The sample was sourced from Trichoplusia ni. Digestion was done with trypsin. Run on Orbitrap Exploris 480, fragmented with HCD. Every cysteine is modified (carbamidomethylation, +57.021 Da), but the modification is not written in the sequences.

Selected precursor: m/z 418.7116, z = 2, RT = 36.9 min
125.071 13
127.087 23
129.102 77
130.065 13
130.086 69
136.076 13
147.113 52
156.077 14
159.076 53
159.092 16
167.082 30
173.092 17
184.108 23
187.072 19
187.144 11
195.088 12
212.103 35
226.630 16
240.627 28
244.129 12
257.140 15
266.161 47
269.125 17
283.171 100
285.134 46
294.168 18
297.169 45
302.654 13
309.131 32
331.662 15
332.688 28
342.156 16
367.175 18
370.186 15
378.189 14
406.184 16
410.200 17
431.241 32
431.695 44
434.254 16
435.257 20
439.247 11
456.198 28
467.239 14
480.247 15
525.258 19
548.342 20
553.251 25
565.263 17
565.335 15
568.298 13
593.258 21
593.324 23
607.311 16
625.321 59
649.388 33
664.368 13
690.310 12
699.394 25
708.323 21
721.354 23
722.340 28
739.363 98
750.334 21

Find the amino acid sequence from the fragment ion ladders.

Precursor m/z 418.7116, charge 2+, neutral mass 835.409 Da.

Take water plus a proton (19.018) as the start and read the y series from the C-terminus:
y1 147.113: +128.095 = K
y3 431.241: +284.128 = a gap, perhaps F + H
y4 568.298: +137.057 = H
y5 625.321: +57.023 = G
y6 739.363: +114.042 = N
What remains between the final y ion and the whole peptide (MH+)? 97.05 = P

The b series is read from the N-terminus and starts from a proton (1.007):
b2 212.103: +211.096 = a gap, perhaps N + P
b3 269.125: +57.022 = G
b4 406.184: +137.059 = H
b5 553.251: +147.067 = F
b6 690.310: +137.059 = H
End of the b ladder to MH+ - H2O: 128.10 = K

Peptide match PNGHFHK; calc. mass 835.409 Da.

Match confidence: almost certain, 99%
Peak identities: y1 147.113, y3 431.241, y4 568.298, y5 625.321, y6 739.363, y6^2+ 370.186, b2 212.103, b3 269.125, b4 406.184, b5 553.251, b6 690.310, y1-H2O 129.102, y1-NH3 130.086, y2-H2O 266.161, y6-NH3 722.340, a2 184.108, a4 378.189, a5 525.258, precursor-NH3^2+ 410.200, internal NGH 309.131, internal GHF 342.156, internal NGHF 456.198